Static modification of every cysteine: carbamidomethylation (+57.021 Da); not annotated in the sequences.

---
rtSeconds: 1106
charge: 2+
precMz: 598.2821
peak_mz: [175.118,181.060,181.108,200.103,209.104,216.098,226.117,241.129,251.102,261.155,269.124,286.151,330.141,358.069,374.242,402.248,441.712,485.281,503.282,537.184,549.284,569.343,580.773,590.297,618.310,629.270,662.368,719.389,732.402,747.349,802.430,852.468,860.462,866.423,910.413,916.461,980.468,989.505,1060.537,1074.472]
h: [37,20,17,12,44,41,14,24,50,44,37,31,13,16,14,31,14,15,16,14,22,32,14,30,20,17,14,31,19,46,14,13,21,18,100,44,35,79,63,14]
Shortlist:
* SQNM(ox)GLM(ox)GGLR, 0.99
PTMs: oxidation on M4 and oxidation on M7 | Matched intensity: 25% | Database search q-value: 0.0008
Peaks accounted for:
216.098 → b2
175.118 → y1
980.468 → y9
402.248 → y4
719.389 → y7
549.284 → y5
866.423 → y8
629.270 → b6-H2O
485.281 → y5-CH4SO
802.430 → y8-CH4SO
662.368 → y6
330.141 → b3

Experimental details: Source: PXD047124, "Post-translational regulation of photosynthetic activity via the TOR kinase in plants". The biological material was derived from Nicotiana benthamiana. Recorded for this sample: material: leaf; treatment: biotin labelling; time: 30 min; extract: streptavidin enrichment of biotinylated proteins. The proteins had been digested by trypsin. Acquired on Q Exactive with HCD.